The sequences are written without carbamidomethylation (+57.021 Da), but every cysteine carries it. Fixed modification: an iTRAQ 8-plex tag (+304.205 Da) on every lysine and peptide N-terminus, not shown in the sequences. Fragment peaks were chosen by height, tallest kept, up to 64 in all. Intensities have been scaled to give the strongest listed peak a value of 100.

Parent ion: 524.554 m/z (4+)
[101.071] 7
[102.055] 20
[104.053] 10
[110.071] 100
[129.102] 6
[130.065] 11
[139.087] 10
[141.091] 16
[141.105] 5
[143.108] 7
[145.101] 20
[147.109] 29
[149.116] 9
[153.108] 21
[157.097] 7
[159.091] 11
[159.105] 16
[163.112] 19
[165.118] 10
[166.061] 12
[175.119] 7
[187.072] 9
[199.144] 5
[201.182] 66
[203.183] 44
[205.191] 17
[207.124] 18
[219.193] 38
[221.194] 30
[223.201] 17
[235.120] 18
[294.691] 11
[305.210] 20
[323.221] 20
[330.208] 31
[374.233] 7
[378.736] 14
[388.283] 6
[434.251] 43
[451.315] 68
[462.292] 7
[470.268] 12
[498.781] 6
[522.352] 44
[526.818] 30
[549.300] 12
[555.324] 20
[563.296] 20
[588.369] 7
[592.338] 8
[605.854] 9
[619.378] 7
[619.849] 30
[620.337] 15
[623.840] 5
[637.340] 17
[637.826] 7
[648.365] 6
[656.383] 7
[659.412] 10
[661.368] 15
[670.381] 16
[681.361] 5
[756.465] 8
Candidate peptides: {"EWKGETPHAK": "99%"}
Mods: only the fixed ones; Calculated mass: 2094.1990 Da; Organism: Capra hircus
Ions assigned: 110.071 (imm. H), 451.315 (y1), 522.352 (y2), 434.251 (b1), 330.208 (y3++), 526.818 (b3++), 619.849 (b5++), 305.210 (whole tag), 555.324 (b4++), 102.055 (imm. E), 670.381 (b6++), 620.337 (b2), 661.368 (b6-H2O++), 378.736 (y4++), 159.091 (imm. W), 659.412 (y3), 756.465 (y4), 592.338 (a2)

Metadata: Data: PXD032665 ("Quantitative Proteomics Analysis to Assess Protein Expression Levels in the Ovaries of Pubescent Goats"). The material is from Capra hircus. Experimental condition: strain: Anhui white goat; material: ovary; itraq mix: prepubertal and pubertal ovaries. Enzymatic digestion was performed using trypsin. Instrument used: Q Exactive HF.